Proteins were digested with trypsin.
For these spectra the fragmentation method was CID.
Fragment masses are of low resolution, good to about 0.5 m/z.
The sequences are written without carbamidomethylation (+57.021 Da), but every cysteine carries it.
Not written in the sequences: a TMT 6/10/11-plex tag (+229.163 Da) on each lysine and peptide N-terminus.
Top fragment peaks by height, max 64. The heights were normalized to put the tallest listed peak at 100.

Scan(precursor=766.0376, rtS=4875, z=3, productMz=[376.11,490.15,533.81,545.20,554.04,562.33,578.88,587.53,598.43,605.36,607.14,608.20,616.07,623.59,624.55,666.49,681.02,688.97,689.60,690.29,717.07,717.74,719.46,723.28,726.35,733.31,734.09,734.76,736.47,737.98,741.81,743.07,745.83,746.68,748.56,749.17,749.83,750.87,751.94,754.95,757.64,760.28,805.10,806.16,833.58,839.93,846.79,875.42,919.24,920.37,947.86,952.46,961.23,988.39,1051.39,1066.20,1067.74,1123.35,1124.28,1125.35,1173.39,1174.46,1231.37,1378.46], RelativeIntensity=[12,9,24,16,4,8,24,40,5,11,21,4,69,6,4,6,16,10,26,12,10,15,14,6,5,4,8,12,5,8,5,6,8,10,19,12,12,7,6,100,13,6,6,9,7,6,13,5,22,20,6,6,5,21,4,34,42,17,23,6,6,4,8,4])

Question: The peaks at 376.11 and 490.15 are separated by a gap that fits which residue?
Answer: Delta = 114.04; match: asparagine (N) (residue mass 114.04).

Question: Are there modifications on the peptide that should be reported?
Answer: No.

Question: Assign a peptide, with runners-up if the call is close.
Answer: STGGSWNFGPQDNNDNK
Confidence: 0.99

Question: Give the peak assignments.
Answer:
ion	m/z
y1	376.11
y2	490.15
b8(2+)	533.81
b9(2+)	562.33
y8(2+)	587.53
y9-NH3(2+) or y9-H2O(2+)	607.14
y9(2+)	616.07
y10(2+)	689.60
b12-H2O(2+)	723.28
y11(2+)	746.68
b6	805.10
b14(2+)	846.79
b7	919.24
b8	1066.20
b9	1123.35
y8	1173.39
y8 iso1	1174.46

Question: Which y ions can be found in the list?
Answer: y1, y2, y8, y9, y10 and y11.

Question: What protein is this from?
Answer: Trinucleotide repeat-containing gene 6B protein (Tnrc6b, Q8BKI2, Mus musculus), residues 516 to 532.

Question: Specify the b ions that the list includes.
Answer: b6, b7, b8, b9 and b14.